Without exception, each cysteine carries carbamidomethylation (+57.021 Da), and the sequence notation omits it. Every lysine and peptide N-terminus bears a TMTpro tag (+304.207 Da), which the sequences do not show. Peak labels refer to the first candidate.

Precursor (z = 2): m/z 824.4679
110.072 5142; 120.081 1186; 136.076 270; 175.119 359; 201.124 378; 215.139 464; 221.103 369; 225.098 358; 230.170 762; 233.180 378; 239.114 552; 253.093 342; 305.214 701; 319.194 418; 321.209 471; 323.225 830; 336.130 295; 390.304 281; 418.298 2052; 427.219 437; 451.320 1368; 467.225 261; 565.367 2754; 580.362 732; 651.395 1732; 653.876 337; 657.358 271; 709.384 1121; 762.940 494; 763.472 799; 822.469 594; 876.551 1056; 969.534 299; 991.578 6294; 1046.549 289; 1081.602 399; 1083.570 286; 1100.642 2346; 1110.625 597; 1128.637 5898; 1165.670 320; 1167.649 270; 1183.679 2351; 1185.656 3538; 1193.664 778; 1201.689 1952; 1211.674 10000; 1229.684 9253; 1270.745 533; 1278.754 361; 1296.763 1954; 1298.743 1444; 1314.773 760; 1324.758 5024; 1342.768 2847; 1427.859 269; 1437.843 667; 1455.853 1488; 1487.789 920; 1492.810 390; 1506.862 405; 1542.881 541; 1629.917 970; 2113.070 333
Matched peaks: y6 (657.358) | y10 (1083.570) | b1 (418.298) | b2 (565.367) | b4 (763.472) | b5 (876.551) | b6 (991.578) | b7 (1128.637) | b8 (1229.684) | b9 (1342.768) | b10 (1455.853) | b11 (1542.881) | b7-H2O (1110.625) | b8-H2O (1211.674) | b9-H2O (1324.758) | b10-H2O (1437.843) | b11-H2O^2 (762.940) | a1 (390.304) | a7 (1100.642) | a8 (1201.689) | a9 (1314.773) | a10 (1427.859) | int(LS) (201.124) | int(TL) (215.139) | int(HT-H2O) (221.103) | int(DH-CO) (225.098) | int(HT) (239.114) | int(DH) (253.093) | int(PTLD) (427.219) | int(TLDH) (467.225) | imm. H (110.072) | imm. F (120.081) | tag ion (305.214)
Ranking:
  LFPTLDHTLLSS	firm
Chemical formula: C70[13C]7H123N15[15N]2O22; Calculated mass: 1646.9204 Da; Mass error: +0.5 ppm; Share of listed intensity explained: 72%; Measured neutral mass: 1646.921 Da; Residues whose order the peaks leave open: P3-T4

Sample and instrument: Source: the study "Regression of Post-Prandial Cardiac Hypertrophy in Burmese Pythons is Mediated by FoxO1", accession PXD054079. Taxon: Python bivittatus. Sample details: material: heart ventricle tissue; mixed: pooled feeding timepoints (TMT multiplex). Protease used: trypsin. Instrument used: Q Exactive HF-X. Fragments with a clear isotope pattern were recalculated as singly charged ions.